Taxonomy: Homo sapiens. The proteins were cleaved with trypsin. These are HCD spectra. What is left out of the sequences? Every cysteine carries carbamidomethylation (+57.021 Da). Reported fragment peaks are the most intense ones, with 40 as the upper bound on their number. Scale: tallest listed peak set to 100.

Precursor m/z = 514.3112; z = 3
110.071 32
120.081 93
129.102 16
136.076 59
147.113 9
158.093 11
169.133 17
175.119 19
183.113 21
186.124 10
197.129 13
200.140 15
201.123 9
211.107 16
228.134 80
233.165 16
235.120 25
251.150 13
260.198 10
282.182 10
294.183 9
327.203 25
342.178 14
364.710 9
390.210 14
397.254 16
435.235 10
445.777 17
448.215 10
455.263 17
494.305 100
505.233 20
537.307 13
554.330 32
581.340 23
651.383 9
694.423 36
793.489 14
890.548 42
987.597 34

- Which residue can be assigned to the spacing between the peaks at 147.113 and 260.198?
  The gap comes to 113.085. The residue that fits is leucine or isoleucine (L/I), residue mass 113.084.

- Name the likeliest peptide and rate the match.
  LNVQVPPVISPHLK
Certainty: very high

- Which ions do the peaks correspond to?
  {"immonium H": 110.07, "y1-H2O": 129.10, "y1": 147.11, "int. VP-CO": 169.13, "int. IS-H2O": 183.11, "int. VP": 197.13, "a2": 200.14, "int. IS": 201.12, "b2-NH3": 211.11, "b2": 228.13, "int. PH": 235.12, "int. HL": 251.15, "y2": 260.20, "int. VPP": 294.18, "b3": 327.20, "int. NVQ": 342.18, "y3": 397.25, "int. ISPH": 435.24, "y8^2+": 445.78, "b4": 455.26, "y4": 494.31, "b5-NH3": 537.31, "b5": 554.33, "y5": 581.34, "b6": 651.38, "y6": 694.42, "y7": 793.49, "y8": 890.55, "y9": 987.60}

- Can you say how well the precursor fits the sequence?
  With a calculated m/z of 514.3118, the error comes to -1.2 ppm.

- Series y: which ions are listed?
  y1, y2, y3, y4, y5, y6, y7, y8 and y9.

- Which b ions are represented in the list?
  b2, b3, b4, b5 and b6.